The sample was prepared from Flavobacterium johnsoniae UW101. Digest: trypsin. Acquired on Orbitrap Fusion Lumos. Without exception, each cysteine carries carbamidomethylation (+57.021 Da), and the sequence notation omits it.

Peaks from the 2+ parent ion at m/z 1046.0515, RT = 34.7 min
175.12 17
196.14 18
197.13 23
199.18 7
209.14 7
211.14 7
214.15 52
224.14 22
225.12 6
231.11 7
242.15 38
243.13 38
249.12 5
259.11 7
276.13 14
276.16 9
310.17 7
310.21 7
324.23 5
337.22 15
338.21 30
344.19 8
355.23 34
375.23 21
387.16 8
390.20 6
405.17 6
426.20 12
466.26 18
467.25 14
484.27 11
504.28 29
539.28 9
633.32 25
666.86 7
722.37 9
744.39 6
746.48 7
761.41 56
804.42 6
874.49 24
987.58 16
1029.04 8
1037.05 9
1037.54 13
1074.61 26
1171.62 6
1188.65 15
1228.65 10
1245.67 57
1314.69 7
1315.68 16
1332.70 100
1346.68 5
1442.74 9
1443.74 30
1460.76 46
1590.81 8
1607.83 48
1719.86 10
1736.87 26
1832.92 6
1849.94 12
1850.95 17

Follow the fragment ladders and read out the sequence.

Precursor (2+) at m/z 1046.0515: neutral mass 2090.088 Da.

y series (read from the C-terminus; start 19.018, water plus a proton):
y1 175.12: +156.10 = R
y2 276.16: +101.04 = T
y3 375.23: +99.07 = V
y4 504.28: +129.05 = E
y5 633.32: +129.04 = E
y6 761.41: +128.09 = K
y7 874.49: +113.08 = L/I
y8 987.58: +113.09 = L/I
y9 1074.61: +87.03 = S
y10 1188.65: +114.04 = N
y11 1245.67: +57.02 = G
y12 1332.70: +87.03 = S
y13 1460.76: +128.06 = Q
y14 1607.83: +147.07 = F
y15 1736.87: +129.04 = E
y16 1849.94: +113.07 = L/I
From the last y ion to the intact peptide (MH+): 241.16 = a gap, perhaps L/I + Q

b ions read from the N-terminal end; the starting point is a proton (1.007):
b2 242.15: +241.14 = a gap, perhaps L/I + Q
b3 355.23: +113.08 = L/I
b4 484.27: +129.04 = E

Putting the steps together: {241.14}LEFQSGNSLLKEEVTR. This is not a full sequence. Mass does not tell L from I, so L stands for either.

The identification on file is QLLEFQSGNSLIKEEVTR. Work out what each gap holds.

241.14 = QL (calculated 241.143)
Peptide mass: 2090.101 Da (calculated).

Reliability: 99%
Interpreted peaks:
175.12,y1
214.15,a2
224.14,b2-18
225.12,b2-17
242.15,b2
243.13,LE internal
276.13,FQ internal
276.16,y2
337.22,b3-18
338.21,b3-17
355.23,b3
375.23,y3
387.16,EFQ-18 internal
390.20,LEF internal
405.17,EFQ internal
466.26,b4-18
467.25,b4-17
484.27,b4
504.28,y4
633.32,y5
666.86,y12^2
722.37,y13-17^2
744.39,y6-17
761.41,y6
804.42,y14^2
874.49,y7
987.58,y8
1037.05,parent-18^2
1037.54,parent-17^2
1074.61,y9
1171.62,y10-17
1188.65,y10
1228.65,y11-17
1245.67,y11
1314.69,y12-18
1315.68,y12-17
1332.70,y12
1442.74,y13-18
1443.74,y13-17
1460.76,y13
1590.81,y14-17
1607.83,y14
1719.86,y15-17
1736.87,y15
1832.92,y16-17
1849.94,y16
1850.95,y16 iso1